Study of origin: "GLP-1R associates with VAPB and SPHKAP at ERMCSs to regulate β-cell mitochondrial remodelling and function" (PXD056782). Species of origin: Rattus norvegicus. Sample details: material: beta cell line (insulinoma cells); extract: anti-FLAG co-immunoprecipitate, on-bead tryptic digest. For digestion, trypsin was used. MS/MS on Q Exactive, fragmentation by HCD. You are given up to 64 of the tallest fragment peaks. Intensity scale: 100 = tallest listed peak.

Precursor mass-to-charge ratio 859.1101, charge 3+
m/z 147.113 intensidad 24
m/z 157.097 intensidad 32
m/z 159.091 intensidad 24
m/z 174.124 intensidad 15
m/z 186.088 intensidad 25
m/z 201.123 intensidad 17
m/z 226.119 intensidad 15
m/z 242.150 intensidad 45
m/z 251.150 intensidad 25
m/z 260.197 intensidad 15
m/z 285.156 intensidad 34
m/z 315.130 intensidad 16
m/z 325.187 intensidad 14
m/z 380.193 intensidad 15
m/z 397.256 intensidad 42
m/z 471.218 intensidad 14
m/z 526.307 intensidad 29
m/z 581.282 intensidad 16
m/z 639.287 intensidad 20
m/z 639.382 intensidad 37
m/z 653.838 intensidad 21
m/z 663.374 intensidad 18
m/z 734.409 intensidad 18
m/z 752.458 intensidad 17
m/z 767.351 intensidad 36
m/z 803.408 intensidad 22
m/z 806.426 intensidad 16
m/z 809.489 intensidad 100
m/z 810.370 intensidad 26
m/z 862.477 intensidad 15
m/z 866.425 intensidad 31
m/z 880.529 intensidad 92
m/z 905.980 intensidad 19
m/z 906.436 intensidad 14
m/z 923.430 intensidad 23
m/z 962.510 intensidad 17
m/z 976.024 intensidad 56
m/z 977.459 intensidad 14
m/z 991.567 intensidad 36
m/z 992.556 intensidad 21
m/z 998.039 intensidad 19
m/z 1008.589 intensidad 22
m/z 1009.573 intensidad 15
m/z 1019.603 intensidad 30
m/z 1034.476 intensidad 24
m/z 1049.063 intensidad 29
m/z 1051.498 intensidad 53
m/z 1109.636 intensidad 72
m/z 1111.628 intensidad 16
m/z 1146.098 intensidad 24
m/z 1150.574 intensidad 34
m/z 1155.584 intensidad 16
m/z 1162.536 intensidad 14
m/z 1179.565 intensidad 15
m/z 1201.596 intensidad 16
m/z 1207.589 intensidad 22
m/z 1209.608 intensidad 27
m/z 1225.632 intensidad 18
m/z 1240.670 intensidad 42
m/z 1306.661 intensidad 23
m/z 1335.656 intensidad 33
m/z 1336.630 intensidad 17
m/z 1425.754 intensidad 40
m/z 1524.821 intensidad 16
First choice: (+43.01)-LQGEMAHIQVGQMTQAGLLEHLK
P(correct): 85%
Modified residues: carbamylation on the N-terminus; Mass error: +1.5 ppm; Bonds covered: 19 of 22; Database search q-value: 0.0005; From protein: Golgin A3 (Golga3, D3ZLD5); Protein's organism: Rattus norvegicus; Measured neutral mass: 2574.308 Da
Peak assignments: y1 at 147.113, y2 at 260.197, y3 at 397.256, y4 at 526.307, y5 at 639.382, y6 at 752.458, y7 at 809.489, y8 at 880.529, y9 at 1008.589, y10 at 1109.636, y11 at 1240.670, y13 at 1425.754, y14 at 1524.821, y21++ at 1146.098, b1 at 157.097, b2 at 285.156, b4 at 471.218, b7 at 810.370, b8 at 923.430, b9 at 1051.498, b10 at 1150.574, b11 at 1207.589, b12 at 1335.656, y9-NH3 at 991.567, y22-NH3++ at 1201.596, b9-NH3 at 1034.476, QG internal at 186.088, IQ internal at 242.150, HI internal at 251.150, QGE internal at 315.130, LEH internal at 380.193